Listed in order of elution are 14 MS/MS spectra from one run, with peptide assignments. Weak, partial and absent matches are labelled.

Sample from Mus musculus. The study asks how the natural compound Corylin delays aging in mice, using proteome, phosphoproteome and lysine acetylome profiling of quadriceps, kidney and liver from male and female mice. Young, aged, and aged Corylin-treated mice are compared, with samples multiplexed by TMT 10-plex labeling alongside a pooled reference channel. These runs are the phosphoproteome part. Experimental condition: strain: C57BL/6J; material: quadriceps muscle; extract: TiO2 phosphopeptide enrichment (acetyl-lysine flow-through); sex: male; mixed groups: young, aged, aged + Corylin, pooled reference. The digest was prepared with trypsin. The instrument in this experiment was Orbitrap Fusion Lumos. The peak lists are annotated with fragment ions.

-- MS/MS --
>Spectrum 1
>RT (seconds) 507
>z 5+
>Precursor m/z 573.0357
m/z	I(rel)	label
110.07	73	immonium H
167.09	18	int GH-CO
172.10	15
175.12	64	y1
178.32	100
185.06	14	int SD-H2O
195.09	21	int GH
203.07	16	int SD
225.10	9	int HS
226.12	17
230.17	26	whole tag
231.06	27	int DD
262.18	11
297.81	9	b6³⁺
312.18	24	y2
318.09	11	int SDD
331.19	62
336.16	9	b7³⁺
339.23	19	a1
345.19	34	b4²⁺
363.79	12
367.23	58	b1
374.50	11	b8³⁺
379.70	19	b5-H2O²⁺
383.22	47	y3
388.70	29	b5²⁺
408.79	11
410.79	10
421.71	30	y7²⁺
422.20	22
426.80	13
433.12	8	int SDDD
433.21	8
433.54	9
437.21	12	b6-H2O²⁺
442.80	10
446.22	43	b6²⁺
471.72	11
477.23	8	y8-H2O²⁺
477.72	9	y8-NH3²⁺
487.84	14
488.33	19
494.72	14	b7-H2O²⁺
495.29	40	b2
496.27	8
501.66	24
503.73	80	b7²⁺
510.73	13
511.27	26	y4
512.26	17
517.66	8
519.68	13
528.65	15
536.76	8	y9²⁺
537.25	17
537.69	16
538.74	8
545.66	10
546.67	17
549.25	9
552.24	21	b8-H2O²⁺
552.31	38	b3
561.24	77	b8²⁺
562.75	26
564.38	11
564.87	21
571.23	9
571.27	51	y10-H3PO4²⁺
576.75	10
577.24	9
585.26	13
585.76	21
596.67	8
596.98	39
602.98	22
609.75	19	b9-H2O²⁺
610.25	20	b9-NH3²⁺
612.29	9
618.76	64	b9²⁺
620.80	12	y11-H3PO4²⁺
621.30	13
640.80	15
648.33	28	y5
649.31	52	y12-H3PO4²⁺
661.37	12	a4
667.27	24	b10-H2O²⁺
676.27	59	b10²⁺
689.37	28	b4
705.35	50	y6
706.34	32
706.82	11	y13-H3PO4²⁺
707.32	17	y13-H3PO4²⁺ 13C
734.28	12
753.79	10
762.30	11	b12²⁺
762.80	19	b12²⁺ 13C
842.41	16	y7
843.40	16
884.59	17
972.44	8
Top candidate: (+229.16)-HQGHSDDDDDDGVS(+79.97)TEHGHQAHR, fair; or (+229.16)-HQGHSDDDDDDGVST(+79.97)EHGHQAHR, speculative

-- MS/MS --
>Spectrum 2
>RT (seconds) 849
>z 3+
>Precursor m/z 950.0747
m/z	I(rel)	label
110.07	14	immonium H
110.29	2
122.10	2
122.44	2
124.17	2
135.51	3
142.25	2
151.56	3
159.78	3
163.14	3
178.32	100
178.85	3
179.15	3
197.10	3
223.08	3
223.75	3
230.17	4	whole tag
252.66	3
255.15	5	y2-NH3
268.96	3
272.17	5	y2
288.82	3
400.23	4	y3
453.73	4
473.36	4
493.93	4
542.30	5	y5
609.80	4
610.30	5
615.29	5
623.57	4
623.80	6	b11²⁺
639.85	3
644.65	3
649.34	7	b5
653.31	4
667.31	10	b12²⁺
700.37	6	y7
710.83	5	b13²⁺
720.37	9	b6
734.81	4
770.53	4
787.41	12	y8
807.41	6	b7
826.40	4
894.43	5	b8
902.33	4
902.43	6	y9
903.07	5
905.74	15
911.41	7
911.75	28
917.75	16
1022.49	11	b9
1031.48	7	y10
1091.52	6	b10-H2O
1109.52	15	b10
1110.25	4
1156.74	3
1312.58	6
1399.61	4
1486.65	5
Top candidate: (+229.16)-ASSSSASSQSHSSTS(+79.97)EEDSSAAAQPR, tentative; or (+229.16)-ASSSSASSQSHSST(+79.97)SEEDSSAAAQPR, speculative; or (+229.16)-ASSSSASSQSHSS(+79.97)TSEEDSSAAAQPR, speculative

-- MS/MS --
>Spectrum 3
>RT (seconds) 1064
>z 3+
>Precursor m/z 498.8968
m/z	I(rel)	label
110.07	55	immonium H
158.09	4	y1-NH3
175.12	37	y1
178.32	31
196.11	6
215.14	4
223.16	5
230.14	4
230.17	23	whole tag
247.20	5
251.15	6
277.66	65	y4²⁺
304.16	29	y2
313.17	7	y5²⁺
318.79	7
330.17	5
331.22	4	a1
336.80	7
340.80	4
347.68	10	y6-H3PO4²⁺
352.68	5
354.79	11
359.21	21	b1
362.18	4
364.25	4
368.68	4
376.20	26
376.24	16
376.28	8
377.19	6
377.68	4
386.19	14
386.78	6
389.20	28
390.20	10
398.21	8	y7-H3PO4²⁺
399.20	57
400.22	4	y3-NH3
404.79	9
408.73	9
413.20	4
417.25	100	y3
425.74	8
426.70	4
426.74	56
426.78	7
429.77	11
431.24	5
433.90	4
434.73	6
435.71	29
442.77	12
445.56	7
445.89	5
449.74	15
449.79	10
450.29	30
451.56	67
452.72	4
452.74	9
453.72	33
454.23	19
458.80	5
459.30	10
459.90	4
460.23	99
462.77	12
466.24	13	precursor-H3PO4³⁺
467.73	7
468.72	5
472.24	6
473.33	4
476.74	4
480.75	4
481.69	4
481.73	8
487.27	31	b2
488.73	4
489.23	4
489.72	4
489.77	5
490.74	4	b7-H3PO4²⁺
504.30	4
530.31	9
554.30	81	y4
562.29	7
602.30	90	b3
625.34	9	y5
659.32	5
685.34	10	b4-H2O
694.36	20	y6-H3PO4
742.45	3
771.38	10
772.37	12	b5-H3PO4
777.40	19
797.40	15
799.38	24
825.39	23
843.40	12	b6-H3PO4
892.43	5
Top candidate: (+229.16)-EQDTS(+79.97)AHLER, firm
PTMs: a TMT 6/10/11-plex tag on the N-terminus and phosphorylation on S5
Theoretical neutral mass: 1493.6714 Da
Intensity explained: 40%
Cleavages seen: 8 of 9
Order not fixed by the main ion series: T4-S5

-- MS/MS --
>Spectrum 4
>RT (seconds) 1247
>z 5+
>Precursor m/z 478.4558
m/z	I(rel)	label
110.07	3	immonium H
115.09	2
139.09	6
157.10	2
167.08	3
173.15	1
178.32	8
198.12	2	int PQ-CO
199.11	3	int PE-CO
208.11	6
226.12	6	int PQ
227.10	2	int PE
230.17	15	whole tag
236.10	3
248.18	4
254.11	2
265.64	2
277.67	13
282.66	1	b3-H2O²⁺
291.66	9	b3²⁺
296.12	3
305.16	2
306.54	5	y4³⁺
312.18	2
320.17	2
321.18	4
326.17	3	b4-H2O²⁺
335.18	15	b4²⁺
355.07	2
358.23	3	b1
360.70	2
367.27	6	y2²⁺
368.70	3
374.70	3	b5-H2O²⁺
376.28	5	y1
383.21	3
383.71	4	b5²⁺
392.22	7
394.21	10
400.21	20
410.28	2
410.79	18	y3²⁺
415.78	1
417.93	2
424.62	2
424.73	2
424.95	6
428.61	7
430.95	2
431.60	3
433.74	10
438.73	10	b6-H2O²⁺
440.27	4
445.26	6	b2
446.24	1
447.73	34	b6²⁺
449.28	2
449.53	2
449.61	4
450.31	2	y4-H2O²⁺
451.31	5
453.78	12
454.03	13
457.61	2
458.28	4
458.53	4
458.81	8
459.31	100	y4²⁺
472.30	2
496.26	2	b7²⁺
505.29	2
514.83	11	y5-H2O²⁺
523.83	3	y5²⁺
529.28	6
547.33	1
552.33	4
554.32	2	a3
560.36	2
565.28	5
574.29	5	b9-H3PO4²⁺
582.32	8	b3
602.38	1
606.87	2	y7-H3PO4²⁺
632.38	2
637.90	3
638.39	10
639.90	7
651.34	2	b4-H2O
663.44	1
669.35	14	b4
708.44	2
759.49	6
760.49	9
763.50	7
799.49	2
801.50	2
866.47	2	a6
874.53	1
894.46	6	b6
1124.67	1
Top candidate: (+229.16)-QSHSPQPSS(+79.97)PEPSK(+229.16)K(+229.16), good
PTMs: a TMT 6/10/11-plex tag on the N-terminus, phosphorylation on S9, a TMT 6/10/11-plex tag on K14 and a TMT 6/10/11-plex tag on K15
Theoretical neutral mass: 2387.2455 Da
Intensity explained: 52%
Cleavages seen: 12 of 14
Order not fixed by the main ion series: S8-P10

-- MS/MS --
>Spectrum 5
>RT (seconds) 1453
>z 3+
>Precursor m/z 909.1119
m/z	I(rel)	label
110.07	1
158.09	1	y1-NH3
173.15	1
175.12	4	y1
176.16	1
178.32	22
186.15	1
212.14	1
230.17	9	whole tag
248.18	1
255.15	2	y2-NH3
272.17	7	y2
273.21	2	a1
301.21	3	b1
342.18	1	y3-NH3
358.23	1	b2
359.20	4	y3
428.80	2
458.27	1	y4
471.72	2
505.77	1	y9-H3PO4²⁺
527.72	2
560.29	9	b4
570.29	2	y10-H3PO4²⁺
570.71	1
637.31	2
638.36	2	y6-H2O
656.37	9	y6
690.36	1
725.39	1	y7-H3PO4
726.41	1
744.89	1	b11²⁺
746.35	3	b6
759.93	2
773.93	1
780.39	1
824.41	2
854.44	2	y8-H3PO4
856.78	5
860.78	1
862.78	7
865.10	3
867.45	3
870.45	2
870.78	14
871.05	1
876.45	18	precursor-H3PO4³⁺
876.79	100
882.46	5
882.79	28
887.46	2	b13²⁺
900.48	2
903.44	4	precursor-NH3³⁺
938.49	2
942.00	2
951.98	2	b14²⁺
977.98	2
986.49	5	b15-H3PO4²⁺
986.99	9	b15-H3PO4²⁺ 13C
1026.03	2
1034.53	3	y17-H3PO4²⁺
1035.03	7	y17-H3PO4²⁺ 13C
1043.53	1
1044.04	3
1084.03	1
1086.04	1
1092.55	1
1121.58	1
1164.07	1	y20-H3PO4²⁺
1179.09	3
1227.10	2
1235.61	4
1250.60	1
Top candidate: (+229.16)-AGSDGEANK(+229.16)AEERES(+79.97)PTVSPR, firm
PTMs: a TMT 6/10/11-plex tag on the N-terminus, a TMT 6/10/11-plex tag on K9 and phosphorylation on S15
Theoretical neutral mass: 2724.3122 Da
Intensity explained: 32%
Cleavages seen: 12 of 20
Order not fixed by the main ion series: S3-D4, G5-E6, A7-E11, E12-R13, P16-T17

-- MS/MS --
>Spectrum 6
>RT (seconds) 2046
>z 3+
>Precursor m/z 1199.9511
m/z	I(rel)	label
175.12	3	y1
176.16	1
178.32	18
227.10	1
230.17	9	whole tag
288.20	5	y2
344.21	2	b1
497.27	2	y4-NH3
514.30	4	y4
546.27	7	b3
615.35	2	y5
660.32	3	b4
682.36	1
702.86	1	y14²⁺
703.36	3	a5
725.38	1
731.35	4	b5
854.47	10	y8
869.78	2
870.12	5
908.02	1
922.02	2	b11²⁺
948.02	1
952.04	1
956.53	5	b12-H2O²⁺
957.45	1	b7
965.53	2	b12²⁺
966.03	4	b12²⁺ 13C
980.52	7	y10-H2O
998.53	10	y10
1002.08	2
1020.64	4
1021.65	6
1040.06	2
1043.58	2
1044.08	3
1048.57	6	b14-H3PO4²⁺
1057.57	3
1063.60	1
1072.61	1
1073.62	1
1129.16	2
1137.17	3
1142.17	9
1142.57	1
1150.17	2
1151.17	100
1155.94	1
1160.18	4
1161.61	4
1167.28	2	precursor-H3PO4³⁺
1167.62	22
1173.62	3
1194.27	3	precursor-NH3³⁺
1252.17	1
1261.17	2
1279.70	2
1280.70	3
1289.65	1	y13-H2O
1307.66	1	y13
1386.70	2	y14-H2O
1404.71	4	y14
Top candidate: (+229.16)-NSDNAPEK(+229.16)GNK(+229.16)SPS(+79.97)PPPDGSPAATPEIR, fair; or (+229.16)-NSDNAPEK(+229.16)GNK(+229.16)S(+79.97)PSPPPDGSPAATPEIR, speculative

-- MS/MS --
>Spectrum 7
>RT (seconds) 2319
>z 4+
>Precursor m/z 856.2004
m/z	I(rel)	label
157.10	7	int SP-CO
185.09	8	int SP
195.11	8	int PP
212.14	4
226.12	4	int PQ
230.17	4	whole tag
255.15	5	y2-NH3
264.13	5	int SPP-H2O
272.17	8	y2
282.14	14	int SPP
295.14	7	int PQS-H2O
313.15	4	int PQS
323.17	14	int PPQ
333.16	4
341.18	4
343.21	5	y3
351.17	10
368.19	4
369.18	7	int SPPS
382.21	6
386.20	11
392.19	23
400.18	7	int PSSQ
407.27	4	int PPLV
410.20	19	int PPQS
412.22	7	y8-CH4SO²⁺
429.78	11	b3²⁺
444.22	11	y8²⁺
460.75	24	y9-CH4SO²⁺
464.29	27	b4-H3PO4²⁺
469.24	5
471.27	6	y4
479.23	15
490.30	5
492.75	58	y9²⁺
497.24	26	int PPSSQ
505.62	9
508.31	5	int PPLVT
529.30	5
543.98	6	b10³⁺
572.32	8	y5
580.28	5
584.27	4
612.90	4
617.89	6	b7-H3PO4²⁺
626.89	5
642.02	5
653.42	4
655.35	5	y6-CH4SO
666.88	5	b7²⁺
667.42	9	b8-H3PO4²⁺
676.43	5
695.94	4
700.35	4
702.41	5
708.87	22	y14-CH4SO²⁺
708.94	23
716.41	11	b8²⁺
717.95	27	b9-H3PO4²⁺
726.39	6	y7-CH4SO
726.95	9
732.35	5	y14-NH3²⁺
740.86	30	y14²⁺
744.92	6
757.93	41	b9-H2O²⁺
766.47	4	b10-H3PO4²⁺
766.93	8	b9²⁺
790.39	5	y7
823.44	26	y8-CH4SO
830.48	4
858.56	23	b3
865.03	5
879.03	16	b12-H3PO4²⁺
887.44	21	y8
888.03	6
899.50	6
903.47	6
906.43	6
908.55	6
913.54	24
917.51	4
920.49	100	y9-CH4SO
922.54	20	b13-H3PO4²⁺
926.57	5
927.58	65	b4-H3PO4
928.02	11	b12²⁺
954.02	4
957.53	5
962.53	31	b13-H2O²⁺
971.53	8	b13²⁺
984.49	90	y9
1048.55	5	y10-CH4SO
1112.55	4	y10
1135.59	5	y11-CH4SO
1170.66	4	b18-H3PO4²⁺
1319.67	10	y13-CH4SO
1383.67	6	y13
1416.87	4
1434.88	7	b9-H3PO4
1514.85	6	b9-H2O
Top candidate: (+229.16)-RK(+229.16)DS(+79.97)PPLVTPPQSPPSSQPPAM(+15.99)TQAPR, firm
PTMs: a TMT 6/10/11-plex tag on the N-terminus, a TMT 6/10/11-plex tag on K2, phosphorylation on S4 and oxidation on M22
Theoretical neutral mass: 3420.7631 Da
Intensity explained: 78%
Cleavages seen: 16 of 26
Order not fixed by the main ion series: R1-D3, S4-L7, P11-Q12, P15-S17, A21-M22, P26-R27

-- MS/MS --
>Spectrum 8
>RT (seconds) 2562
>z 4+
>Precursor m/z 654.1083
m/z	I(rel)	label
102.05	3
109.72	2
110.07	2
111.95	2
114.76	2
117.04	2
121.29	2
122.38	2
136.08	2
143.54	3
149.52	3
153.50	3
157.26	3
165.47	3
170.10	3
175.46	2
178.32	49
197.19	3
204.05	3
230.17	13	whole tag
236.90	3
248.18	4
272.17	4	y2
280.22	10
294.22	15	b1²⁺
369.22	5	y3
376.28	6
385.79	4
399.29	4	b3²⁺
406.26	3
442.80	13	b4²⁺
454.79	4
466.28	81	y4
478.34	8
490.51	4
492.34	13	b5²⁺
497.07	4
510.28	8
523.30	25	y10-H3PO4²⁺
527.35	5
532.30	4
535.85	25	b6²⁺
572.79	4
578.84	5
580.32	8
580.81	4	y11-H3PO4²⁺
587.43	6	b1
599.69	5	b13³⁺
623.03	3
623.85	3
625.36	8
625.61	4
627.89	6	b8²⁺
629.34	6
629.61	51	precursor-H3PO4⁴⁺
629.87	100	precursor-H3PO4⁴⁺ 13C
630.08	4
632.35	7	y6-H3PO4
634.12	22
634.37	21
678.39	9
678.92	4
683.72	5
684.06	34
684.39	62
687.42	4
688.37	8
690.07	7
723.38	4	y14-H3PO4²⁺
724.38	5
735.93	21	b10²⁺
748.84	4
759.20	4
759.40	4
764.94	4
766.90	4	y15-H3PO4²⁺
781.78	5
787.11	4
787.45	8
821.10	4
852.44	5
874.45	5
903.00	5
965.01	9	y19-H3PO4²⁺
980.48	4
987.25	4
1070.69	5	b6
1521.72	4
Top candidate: (+229.16)-K(+229.16)PLSVSPSTDGLRSPS(+79.97)PPPR, good; or (+229.16)-K(+229.16)PLSVSPSTDGLRS(+79.97)PSPPPR, speculative
PTMs: a TMT 6/10/11-plex tag on the N-terminus, a TMT 6/10/11-plex tag on K1 and phosphorylation on S16
Theoretical neutral mass: 2612.4093 Da
Intensity explained: 48%
Cleavages seen: 11 of 19
Order not fixed by the main ion series: P2-L3, P7-S8, T9-D10, G11-R13, S14-S16, P19-R20

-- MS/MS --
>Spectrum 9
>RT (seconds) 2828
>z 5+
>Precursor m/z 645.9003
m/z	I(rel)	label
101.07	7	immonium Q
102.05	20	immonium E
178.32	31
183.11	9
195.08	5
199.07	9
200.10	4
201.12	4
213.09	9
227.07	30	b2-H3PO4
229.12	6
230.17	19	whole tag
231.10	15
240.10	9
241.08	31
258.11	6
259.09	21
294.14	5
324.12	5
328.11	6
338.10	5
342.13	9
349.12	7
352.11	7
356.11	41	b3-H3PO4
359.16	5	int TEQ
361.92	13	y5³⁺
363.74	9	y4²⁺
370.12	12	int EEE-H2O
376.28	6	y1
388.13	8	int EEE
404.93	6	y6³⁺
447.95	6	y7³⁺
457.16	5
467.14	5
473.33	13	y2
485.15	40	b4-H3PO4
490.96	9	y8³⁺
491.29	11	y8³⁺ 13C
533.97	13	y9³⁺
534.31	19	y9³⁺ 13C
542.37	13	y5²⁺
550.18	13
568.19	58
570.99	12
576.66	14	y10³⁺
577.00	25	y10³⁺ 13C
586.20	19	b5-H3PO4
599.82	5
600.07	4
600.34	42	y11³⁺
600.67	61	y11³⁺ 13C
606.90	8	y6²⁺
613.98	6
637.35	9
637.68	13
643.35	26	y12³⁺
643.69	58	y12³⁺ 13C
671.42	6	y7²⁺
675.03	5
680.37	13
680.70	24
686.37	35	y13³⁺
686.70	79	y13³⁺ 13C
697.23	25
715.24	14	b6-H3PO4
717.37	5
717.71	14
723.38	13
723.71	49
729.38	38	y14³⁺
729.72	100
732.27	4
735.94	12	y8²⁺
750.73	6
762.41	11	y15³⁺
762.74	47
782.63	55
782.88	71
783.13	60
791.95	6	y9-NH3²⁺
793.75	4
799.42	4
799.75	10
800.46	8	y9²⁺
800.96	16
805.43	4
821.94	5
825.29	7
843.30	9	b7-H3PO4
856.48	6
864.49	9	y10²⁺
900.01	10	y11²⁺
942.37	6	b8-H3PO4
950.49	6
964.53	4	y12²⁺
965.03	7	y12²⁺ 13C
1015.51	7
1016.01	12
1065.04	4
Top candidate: (+42.01)-S(+79.97)DEETEQVEEEAQEEEEK(+229.16)PRPK(+229.16), firm
PTMs: acetylation on the N-terminus, phosphorylation on S1, a TMT 6/10/11-plex tag on K18 and a TMT 6/10/11-plex tag on K22
Theoretical neutral mass: 3224.4652 Da
Intensity explained: 47%
Cleavages seen: 14 of 21
Order not fixed by the main ion series: S1-Q7, P19-R20

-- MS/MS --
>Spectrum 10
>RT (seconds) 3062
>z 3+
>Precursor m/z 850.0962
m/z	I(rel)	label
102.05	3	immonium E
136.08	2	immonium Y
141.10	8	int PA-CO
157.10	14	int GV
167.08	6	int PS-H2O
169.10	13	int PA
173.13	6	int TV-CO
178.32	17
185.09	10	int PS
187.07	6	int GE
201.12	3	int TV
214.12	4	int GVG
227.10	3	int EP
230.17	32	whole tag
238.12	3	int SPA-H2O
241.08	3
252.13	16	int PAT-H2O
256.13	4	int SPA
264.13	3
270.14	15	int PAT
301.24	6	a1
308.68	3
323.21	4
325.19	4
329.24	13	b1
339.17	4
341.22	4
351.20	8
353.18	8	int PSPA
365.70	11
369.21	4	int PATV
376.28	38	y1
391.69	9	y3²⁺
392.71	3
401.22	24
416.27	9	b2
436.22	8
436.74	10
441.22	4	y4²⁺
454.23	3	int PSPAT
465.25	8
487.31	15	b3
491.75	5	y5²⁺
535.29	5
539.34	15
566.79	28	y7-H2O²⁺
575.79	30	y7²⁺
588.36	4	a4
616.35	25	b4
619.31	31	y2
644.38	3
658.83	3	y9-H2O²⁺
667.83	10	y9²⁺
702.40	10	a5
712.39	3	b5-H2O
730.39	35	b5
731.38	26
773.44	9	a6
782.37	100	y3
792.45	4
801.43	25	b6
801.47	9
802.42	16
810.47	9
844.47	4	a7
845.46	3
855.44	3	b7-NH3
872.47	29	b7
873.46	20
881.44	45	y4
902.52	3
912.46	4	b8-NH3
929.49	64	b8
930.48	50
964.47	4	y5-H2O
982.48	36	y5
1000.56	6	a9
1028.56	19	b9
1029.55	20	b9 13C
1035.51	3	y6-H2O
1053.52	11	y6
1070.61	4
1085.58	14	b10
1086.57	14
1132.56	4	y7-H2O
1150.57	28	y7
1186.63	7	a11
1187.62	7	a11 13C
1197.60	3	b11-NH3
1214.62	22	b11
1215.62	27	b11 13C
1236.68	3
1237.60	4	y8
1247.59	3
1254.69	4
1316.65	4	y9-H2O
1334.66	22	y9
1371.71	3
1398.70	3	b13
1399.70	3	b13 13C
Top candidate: (+229.16)-VSAENAAGVGEPSPATVYY(+79.97)K(+229.16), tentative; or (+229.16)-VSAENAAGVGEPSPATVY(+79.97)YK(+229.16), tentative

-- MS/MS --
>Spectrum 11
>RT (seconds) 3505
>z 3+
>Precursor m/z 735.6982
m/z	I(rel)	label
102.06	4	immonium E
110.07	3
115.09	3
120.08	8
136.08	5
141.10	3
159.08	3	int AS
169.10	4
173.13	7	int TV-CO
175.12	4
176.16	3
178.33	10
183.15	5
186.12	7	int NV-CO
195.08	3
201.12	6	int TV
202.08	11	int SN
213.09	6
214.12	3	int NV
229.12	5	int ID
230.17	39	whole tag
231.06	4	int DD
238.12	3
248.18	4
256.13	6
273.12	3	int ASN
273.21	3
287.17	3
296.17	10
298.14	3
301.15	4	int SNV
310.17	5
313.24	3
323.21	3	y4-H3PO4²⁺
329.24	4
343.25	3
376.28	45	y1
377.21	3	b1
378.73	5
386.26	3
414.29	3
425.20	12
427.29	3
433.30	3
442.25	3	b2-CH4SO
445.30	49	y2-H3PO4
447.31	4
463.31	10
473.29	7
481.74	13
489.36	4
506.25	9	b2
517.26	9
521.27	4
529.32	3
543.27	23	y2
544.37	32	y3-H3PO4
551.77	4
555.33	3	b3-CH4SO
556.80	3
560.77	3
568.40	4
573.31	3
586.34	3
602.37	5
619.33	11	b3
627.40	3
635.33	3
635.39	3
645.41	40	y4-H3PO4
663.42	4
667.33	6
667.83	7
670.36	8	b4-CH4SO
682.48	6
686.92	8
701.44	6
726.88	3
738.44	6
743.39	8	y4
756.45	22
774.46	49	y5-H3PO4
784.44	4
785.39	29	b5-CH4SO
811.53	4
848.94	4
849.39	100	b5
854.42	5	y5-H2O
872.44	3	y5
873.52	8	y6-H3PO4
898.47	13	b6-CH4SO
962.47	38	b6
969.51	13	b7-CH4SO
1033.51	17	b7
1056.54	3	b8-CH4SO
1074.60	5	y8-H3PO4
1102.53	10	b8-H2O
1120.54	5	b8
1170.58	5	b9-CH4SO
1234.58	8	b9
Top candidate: (+229.16)-M(+15.99)EIDDLASNVETVS(+79.97)K(+229.16), firm
PTMs: a TMT 6/10/11-plex tag on the N-terminus, oxidation on M1, phosphorylation on S14 and a TMT 6/10/11-plex tag on K15
Theoretical neutral mass: 2204.0689 Da
Intensity explained: 68%
Cleavages seen: 12 of 14
Order not fixed by the main ion series: T12-V13

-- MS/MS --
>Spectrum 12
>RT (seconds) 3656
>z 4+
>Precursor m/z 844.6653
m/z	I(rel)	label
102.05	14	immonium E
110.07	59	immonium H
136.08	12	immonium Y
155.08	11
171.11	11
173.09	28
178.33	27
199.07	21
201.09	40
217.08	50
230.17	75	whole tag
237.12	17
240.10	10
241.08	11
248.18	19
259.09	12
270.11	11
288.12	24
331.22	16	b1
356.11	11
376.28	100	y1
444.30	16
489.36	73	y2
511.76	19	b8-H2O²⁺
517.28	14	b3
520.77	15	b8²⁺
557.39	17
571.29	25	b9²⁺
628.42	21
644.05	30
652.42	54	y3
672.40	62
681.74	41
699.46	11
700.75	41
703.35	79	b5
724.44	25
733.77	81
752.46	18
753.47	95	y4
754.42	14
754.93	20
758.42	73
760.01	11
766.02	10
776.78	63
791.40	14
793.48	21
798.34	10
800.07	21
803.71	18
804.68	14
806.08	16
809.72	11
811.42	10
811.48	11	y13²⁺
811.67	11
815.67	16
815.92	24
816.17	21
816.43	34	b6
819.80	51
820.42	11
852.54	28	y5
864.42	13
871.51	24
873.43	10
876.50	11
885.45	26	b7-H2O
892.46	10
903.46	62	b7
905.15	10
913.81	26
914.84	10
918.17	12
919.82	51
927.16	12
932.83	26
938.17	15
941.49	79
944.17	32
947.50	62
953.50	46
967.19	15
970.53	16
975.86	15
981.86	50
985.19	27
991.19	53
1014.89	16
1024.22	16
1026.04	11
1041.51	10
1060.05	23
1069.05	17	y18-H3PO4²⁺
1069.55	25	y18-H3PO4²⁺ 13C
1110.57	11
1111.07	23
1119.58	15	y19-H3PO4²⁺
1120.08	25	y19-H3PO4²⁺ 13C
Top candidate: (+229.16)-TGEADLSHTSS(+79.97)DDESRAGTPSLVTYLK(+229.16), tentative; or (+229.16)-TGEADLSHTS(+79.97)SDDESRAGTPSLVTYLK(+229.16), speculative; or (+229.16)-TGEADLSHTSSDDESRAGT(+79.97)PSLVTYLK(+229.16), speculative; or (+229.16)-TGEADLSHTSSDDES(+79.97)RAGTPSLVTYLK(+229.16), speculative

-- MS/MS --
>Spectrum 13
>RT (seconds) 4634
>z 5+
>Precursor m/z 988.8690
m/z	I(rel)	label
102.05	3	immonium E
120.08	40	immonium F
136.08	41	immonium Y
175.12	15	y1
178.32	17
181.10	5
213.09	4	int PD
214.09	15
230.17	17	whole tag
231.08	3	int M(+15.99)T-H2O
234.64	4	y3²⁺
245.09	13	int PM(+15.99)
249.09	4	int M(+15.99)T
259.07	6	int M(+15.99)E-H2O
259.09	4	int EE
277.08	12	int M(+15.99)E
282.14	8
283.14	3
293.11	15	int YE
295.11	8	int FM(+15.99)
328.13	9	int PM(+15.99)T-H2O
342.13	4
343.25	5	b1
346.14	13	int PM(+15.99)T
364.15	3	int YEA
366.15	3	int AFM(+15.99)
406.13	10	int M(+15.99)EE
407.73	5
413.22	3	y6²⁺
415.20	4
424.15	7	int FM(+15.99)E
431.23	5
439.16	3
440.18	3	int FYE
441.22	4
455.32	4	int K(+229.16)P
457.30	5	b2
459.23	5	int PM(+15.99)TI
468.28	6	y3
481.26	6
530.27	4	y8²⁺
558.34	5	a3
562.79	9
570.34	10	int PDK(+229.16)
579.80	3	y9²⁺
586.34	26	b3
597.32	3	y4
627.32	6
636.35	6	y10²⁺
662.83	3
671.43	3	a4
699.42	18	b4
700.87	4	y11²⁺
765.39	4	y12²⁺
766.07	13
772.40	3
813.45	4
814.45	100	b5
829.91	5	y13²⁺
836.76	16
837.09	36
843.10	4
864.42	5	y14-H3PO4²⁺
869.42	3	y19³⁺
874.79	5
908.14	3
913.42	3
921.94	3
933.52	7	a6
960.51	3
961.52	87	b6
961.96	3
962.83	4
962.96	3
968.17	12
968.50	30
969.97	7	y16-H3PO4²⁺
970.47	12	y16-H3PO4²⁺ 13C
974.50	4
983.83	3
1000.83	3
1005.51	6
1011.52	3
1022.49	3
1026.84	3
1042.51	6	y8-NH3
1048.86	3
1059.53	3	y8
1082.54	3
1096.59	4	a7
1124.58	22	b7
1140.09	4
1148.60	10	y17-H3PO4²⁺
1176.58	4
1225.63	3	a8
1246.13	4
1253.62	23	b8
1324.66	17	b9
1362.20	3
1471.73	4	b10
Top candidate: (+229.16)-LNEIDFYEAFM(+15.99)EEPM(+15.99)TIPDK(+229.16)PNS(+79.97)EEEIVSFVEEHRR, firm
PTMs: a TMT 6/10/11-plex tag on the N-terminus, oxidation on M11, oxidation on M15, a TMT 6/10/11-plex tag on K20 and phosphorylation on S23
Theoretical neutral mass: 4939.3015 Da
Intensity explained: 70%
Cleavages seen: 21 of 35
Order not fixed by the main ion series: M11-I17, P18-S23, S29-F30, V31-E32, H34-R35

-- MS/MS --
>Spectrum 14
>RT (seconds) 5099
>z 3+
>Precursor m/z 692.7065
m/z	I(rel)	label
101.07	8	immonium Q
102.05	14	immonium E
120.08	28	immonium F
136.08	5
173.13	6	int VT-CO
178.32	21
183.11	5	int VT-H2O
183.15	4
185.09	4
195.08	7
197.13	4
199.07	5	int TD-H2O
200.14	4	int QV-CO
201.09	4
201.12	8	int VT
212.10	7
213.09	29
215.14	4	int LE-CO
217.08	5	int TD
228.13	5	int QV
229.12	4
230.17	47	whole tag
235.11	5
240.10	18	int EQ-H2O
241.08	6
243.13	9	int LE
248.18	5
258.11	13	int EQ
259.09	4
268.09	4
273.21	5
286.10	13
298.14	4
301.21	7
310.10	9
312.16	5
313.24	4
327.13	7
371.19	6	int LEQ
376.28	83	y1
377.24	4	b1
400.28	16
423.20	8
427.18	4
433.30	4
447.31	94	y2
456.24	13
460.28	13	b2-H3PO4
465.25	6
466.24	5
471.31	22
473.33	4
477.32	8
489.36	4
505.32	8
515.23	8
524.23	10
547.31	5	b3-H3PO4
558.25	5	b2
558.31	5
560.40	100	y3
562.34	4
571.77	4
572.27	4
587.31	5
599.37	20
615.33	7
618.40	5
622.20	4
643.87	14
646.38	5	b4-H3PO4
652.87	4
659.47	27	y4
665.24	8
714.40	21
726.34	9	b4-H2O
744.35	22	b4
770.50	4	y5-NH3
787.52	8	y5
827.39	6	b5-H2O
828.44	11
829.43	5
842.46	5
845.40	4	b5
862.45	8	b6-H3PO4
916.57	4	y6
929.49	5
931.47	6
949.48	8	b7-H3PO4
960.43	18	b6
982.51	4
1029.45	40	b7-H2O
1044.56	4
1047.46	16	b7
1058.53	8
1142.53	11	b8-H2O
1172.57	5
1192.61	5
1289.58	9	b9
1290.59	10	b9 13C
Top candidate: (+229.16)-FT(+79.97)SVTDSLEQVLAK(+229.16), firm
PTMs: a TMT 6/10/11-plex tag on the N-terminus, phosphorylation on T2 and a TMT 6/10/11-plex tag on K14
Theoretical neutral mass: 2075.0957 Da
Intensity explained: 61%
Cleavages seen: 12 of 13
Order not fixed by the main ion series: S3-V4